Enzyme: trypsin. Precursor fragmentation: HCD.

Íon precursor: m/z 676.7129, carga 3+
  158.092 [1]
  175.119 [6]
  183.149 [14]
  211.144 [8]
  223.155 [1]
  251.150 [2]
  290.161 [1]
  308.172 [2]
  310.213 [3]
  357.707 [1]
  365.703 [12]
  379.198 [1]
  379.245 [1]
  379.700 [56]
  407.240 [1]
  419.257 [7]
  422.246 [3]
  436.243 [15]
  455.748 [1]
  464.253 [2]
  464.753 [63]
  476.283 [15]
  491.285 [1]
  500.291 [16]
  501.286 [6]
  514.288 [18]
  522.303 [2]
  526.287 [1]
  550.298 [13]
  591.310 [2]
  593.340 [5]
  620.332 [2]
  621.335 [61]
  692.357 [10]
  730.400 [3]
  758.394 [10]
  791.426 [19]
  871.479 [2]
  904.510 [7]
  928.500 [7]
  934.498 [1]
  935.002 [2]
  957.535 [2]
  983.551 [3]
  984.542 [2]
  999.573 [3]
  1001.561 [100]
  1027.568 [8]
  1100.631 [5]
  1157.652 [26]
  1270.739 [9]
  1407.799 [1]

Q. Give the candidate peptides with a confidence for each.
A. (tmtpro)-NMAHLGVPIVTDSTLR
ID confidence: very high

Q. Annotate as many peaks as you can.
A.
mz,ion
175.12,y1
476.28,y4
591.31,y5
692.36,y6
791.43,y7
904.51,y8
1001.56,y9
501.29,y9(2+)
1100.63,y10
1157.65,y11
1270.74,y12
1407.80,y13
419.26,b1
550.30,b2
621.34,b3
758.39,b4
379.70,b4(2+)
871.48,b5
436.24,b5(2+)
928.50,b6
464.75,b6(2+)
1027.57,b7
514.29,b7(2+)
158.09,y1-NH3
983.55,y9-H2O
984.54,y9-NH3
455.75,b6-H2O(2+)
522.30,a2
593.34,a3
730.40,a4
999.57,a7
183.15,internal PI-CO
211.14,internal PI
223.16,internal HL-CO
251.15,internal HL
308.17,internal HLG
310.21,internal VPI
407.24,internal HLGV
526.29,internal PIVTD

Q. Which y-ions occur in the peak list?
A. y1, y4, y5, y6, y7, y8, y9, y10, y11, y12 and y13.